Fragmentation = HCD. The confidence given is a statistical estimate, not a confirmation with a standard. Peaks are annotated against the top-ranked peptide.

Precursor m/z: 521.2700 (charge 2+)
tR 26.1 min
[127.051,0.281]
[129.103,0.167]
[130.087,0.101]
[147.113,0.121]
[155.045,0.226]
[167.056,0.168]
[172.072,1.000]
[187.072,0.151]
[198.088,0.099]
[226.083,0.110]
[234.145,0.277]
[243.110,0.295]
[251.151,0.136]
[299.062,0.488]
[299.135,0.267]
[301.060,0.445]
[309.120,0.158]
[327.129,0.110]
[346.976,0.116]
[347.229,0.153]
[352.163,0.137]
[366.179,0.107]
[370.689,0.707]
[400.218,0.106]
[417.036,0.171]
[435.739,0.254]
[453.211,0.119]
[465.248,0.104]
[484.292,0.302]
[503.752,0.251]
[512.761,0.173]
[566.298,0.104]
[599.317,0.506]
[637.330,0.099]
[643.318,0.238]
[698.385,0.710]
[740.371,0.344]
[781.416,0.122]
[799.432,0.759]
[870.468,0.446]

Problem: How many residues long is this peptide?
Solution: Its length is 10 residues.

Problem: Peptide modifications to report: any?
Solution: The answer is no.

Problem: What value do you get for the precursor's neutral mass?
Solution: By the relation M = (m/z − 1.00728) × 2, M is 1040.525 Da.

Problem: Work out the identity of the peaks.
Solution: 129.103 = y1-H2O, 130.087 = y1-NH3, 147.113 = y1, 155.045 = b2-NH3, 172.072 = b2, 226.083 = b3-NH3, 234.145 = y2, 243.110 = b3, 251.151 = HL internal, 327.129 = b4-NH3, 347.229 = y3, 352.163 = VDH internal, 366.179 = DHL internal, 400.218 = y7++, 435.739 = y8++, 453.211 = TVDH internal, 465.248 = VDHL internal, 484.292 = y4, 512.761 = precursor-NH3++, 599.317 = y5, 698.385 = y6, 781.416 = y7-H2O, 799.432 = y7, 870.468 = y8

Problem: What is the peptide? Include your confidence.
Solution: GNATVDHLSK
Match confidence: firm, 99%

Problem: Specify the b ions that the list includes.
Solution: b2 and b3.